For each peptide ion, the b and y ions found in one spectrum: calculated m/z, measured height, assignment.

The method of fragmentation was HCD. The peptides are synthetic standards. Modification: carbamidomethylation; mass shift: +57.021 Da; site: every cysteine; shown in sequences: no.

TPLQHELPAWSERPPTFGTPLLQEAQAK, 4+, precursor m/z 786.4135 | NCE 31
147.113 9 y1
199.108 2 b2
218.150 2 y2
312.192 1 b3
346.208 2 y3
353.680 2 b6^2+
394.219 2 y7^2+
410.222 2 b7^2+
417.246 2 y4
458.748 1 b8^2+
494.267 1 b9^2+
499.287 16 y9^2+
546.288 8 y5
549.811 1 y10^2+
577.309 2 b5
587.306 3 b10^2+
630.822 1 b11^2+
663.339 1 b17^3+
674.347 11 y6
695.344 1 b12^2+
719.376 1 y19^3+
743.055 1 y20^3+
748.380 2 b20^3+
750.906 1 y14^2+
773.394 1 b13^2+
775.406 2 y21^3+
786.074 2 b21^3+
787.431 100 y7
799.433 1 y15^2+
819.436 6 b7
877.483 1 y16^2+
900.515 3 y8
909.469 1 b24^3+
916.489 1 b8
920.971 2 b16^2+
942.005 1 y17^2+
944.487 1 y25^3+
985.521 2 y18^2+
987.526 2 b9
994.505 6 b17^2+
997.568 5 y9
1023.016 5 b18^2+
1073.539 5 b19^2+
1078.560 4 y19^2+
1114.079 1 y20^2+
1122.066 1 b20^2+
1173.605 1 b10
1283.669 1 y23^2+
1545.781 1 b13

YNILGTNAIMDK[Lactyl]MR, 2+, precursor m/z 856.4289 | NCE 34
175.119 22 y1
278.114 100 b2
306.159 3 y2
391.198 25 b3
506.276 22 y3
621.302 5 y4
752.343 22 y5
865.427 16 y6
936.464 14 y7
1050.507 12 y8
1151.555 16 y9
1208.576 67 y10
1321.660 36 y11
1434.744 6 y12

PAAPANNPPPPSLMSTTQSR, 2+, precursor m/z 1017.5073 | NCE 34
169.097 14 b2
175.119 45 y1
240.134 17 b3
699.856 23 y13^2+
1204.599 30 y11
1301.652 69 y12
1398.705 100 y13

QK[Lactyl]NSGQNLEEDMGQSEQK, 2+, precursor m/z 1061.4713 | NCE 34
329.182 38 b2
404.214 40 y3
491.246 100 y4
676.326 60 y6
807.367 69 y7
922.393 72 y8
997.442 43 y17^2+
1051.436 84 y9
1180.479 84 y10
1293.563 43 y11
1407.606 34 y12

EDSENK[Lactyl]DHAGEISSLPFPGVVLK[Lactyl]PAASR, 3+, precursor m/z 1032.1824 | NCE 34
175.119 9 y1
245.077 5 b2
262.151 2 y2
332.109 2 b3
333.188 2 y3
351.201 2 y6^2+
404.225 2 y4
457.277 2 y8^2+
461.151 1 b4
501.278 70 y5
575.194 1 b5
583.848 30 y11^2+
642.752 7 b11^2+
657.382 4 y12^2+
699.294 2 b12^2+
701.394 32 y6
705.909 2 y13^2+
814.478 48 y7
913.547 45 y8
1012.615 8 y9
1027.396 7 b8
1069.636 21 y10
1098.433 9 b9
1155.455 7 b10
1166.689 100 y11
1284.497 18 b11
1313.758 11 y12
1397.582 9 b12
1410.810 77 y13
1484.614 5 b13
1571.646 4 b14
1684.730 10 b15
1928.851 2 b17

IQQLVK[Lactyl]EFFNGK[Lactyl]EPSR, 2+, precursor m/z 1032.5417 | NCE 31
175.119 9 y1
242.150 79 b2
262.151 4 y2
359.204 96 y3
370.208 100 b3
483.293 45 b4
488.246 28 y4
582.361 25 b5
688.362 7 y5
745.384 25 y6
782.477 12 b6
791.399 2 y12^2+
859.427 29 y7
911.520 6 b7
1006.495 28 y8
1058.588 10 b8
1153.564 54 y9
1205.656 4 b9
1282.606 67 y10
1482.722 82 y11
1576.837 1 b12
1581.791 51 y12
1694.875 23 y13
1705.880 3 b13
1822.933 11 y14

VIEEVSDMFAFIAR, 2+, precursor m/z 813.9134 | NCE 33
175.119 14 y1
213.160 34 b2
246.156 8 y2
342.202 14 b3
359.240 7 y3
471.245 18 b4
506.309 11 y4
570.313 2 b5
577.346 15 y5
724.414 20 y6
772.372 1 b7
855.455 35 y7
970.482 24 y8
1057.514 100 y9
1156.582 44 y10
1285.625 30 y11
1414.667 51 y12
1527.751 2 y13

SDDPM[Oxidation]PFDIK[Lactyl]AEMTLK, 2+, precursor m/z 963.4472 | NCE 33
147.113 34 y1
203.066 8 b2
260.197 29 y2
318.093 20 b3
361.245 11 y3
415.146 27 b4
492.285 14 y4
562.181 11 b5
621.328 12 y5
682.860 10 y11^2+
692.365 20 y6
892.481 25 y7
1005.565 18 y8
1120.592 16 y9
1267.660 8 y10
1364.713 100 y11

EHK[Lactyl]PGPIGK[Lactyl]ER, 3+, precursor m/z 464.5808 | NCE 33
175.119 24 y1
252.642 1 y3^2+
267.109 9 b2
281.153 1 y4^2+
282.642 2 b4^2+
304.162 14 y2
311.153 5 b5^2+
359.680 5 b6^2+
386.222 3 y6^2+
467.225 27 b3
504.278 6 y3
561.299 100 y4
563.317 3 y9^2+
621.299 31 b5
674.383 32 y5
718.352 1 b6
771.436 8 y6
828.457 2 y7

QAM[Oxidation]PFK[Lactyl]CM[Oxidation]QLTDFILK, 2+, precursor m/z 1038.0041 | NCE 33
147.113 60 y1
200.103 73 b2
260.197 100 y2
347.138 77 b3
373.281 30 y3
520.349 64 y4
591.260 11 b5
635.376 29 y5
736.424 46 y6
791.376 7 b6
849.508 33 y7
977.567 18 y8
1124.602 21 y9

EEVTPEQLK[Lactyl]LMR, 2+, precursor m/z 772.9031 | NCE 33
175.119 46 y1
259.092 46 b2
358.161 22 b3
419.243 5 y3
459.209 7 b4
543.802 20 y8^2+
619.360 10 y4
732.444 7 y5
860.502 12 y6
989.545 12 y7
1086.598 100 y8
1187.645 21 y9
1286.714 5 y10